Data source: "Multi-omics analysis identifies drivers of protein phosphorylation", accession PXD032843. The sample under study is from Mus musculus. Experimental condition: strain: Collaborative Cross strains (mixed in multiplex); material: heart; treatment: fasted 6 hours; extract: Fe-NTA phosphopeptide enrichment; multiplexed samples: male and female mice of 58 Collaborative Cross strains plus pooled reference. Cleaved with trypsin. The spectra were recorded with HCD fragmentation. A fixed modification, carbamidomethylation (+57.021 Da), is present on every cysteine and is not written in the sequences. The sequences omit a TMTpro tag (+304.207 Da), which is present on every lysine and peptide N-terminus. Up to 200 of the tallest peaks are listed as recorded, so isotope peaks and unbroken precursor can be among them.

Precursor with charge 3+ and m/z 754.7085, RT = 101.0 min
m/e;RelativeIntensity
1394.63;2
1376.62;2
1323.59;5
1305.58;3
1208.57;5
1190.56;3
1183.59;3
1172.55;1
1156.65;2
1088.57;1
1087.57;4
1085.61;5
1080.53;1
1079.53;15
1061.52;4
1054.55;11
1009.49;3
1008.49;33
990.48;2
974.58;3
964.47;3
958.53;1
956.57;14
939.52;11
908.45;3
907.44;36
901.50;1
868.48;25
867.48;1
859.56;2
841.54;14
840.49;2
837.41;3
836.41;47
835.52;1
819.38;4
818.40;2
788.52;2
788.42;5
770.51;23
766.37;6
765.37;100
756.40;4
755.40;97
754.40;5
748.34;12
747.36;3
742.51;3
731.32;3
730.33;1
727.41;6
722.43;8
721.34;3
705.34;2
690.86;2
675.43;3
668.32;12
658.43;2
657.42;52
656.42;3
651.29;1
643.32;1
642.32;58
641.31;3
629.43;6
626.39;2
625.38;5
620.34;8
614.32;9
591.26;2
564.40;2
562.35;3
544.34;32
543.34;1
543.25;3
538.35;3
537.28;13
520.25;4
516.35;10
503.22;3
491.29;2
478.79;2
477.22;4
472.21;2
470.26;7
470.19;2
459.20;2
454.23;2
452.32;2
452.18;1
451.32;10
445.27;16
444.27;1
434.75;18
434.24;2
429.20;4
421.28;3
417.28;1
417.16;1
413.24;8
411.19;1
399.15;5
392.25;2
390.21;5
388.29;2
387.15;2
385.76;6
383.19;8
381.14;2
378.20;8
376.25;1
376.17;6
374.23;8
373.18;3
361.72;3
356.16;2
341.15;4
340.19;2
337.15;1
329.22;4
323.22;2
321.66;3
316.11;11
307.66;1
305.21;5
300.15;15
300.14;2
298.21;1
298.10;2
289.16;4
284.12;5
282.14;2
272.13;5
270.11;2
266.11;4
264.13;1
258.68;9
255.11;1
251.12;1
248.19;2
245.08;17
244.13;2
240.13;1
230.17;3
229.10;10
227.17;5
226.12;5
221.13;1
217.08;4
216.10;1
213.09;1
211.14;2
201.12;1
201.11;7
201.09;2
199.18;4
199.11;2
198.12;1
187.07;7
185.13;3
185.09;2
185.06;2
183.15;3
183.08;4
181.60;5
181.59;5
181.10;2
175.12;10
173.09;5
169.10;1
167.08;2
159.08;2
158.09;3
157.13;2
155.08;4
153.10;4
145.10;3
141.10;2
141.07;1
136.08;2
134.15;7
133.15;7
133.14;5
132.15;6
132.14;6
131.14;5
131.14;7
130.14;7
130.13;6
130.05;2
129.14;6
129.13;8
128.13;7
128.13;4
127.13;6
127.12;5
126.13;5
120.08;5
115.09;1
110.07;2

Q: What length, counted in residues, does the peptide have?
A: It has 18 residues.

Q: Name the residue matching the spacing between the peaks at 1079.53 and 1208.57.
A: The observed gap, 129.04, agrees with the residue mass of glutamate (E), 129.04.

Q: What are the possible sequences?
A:
* S(+79.97)AVLLADEATAAPMFTNR, 99%

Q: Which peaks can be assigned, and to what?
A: 175.12 [y1], 289.16 [y2], 390.21 [y3], 537.28 [y4], 668.32 [y5], 765.37 [y6], 383.19 [y6(2+)], 836.41 [y7], 907.44 [y8], 454.23 [y8(2+)], 1008.49 [y9], 1079.53 [y10], 1208.57 [y11], 1323.59 [y12], 1394.63 [y13], 472.21 [b1], 543.25 [b2], 642.32 [b3], 868.48 [b5], 939.52 [b6], 1054.55 [b7], 1183.59 [b8], 158.09 [y1-NH3], 272.13 [y2-NH3], 373.18 [y3-NH3], 520.25 [y4-NH3], 651.29 [y5-NH3], 747.36 [y6-H2O], 748.34 [y6-NH3], 818.40 [y7-H2O], 819.38 [y7-NH3], 990.48 [y9-H2O], 1061.52 [y10-H2O], 1190.56 [y11-H2O], 1305.58 [y12-H2O], 1376.62 [y13-H2O], 445.27 [b2-H3PO4], 544.34 [b3-H3PO4], 657.42 [b4-H3PO4], 770.51 [b5-H3PO4], 841.54 [b6-H3PO4], 956.57 [b7-H3PO4], 1085.61 [b8-H3PO4], 1156.65 [b9-H3PO4], 614.32 [a3], 840.49 [a5], 141.10 [int(AP-CO)], 145.10 [int(AT-CO)], 155.08 [int(AT-H2O)], 157.13 [int(LA-CO)], 159.08 [int(AD-CO)], 169.10 [int(AP)], 173.09 [int(AT)], 183.08 [int(EA-H2O)], 185.13 [int(LA)], 187.07 [int(AD)], 199.18 [int(LL-CO)], 201.09 [int(EA)], 201.11 [int(PM-CO)], 216.10 [int(TN)], 217.08 [int(DE-CO)], 226.12 [int(ATA-H2O)], 227.17 [int(LL)], 229.10 [int(PM)], 240.13 [int(AAP)], 244.13 [int(ATA)], 245.08 [int(DE)], 298.10 [int(ADE-H2O)], 298.21 [int(LLA)], 300.14 [int(APM)], 300.15 [int(LAD)], 316.11 [int(ADE)], 376.17 [int(PMF)], 387.15 [int(ADEA)], 413.24 [int(LLAD)], 417.16 [int(DEAT)], 429.20 [int(LADE)], 477.22 [int(PMFT)], 591.26 [int(PMFTN)], 120.08 [imm(F)], 305.21 [tag ion], 126.13 [tag reporter], 127.12 [tag reporter], 127.13 [tag reporter], 128.13 [tag reporter], 128.13 [tag reporter], 129.13 [tag reporter], 129.14 [tag reporter], 130.13 [tag reporter], 130.14 [tag reporter], 131.14 [tag reporter], 131.14 [tag reporter], 132.14 [tag reporter], 132.15 [tag reporter], 133.14 [tag reporter], 133.15 [tag reporter], 134.15 [tag reporter], 643.32 [b3 iso1], 658.43 [b4-H3PO4 iso1], 766.37 [y6 iso1], 837.41 [y7 iso1], 908.45 [y8 iso1], 1009.49 [y9 iso1], 1080.53 [y10 iso1]

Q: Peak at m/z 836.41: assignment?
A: For m/z 836.41, the assignment is y7: the last 7 residues (APMFTNR), charge 1+.

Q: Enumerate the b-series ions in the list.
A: b1, b2, b3, b5, b6, b7 and b8.